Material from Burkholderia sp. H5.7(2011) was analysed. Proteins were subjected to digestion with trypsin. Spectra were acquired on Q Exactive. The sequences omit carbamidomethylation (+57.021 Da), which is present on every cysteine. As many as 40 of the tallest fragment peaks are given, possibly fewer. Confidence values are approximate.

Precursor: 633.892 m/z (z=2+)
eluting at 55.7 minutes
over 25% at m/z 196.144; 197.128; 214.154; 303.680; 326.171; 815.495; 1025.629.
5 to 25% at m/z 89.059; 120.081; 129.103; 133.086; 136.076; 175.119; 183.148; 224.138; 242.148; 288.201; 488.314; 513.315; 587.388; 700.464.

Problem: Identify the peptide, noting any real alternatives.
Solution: QLPLDLVSLLR
How sure: very strong

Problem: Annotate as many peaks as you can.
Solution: y1 (175.12), a2 (214.15), b2-18 (224.14), b2 (242.15), y2 (288.20), int PLD (326.17), y4 (488.31), y9^2 (513.32), y5 (587.39), y6 (700.46), y7 (815.50), y9 (1025.63)

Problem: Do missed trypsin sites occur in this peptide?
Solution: None present.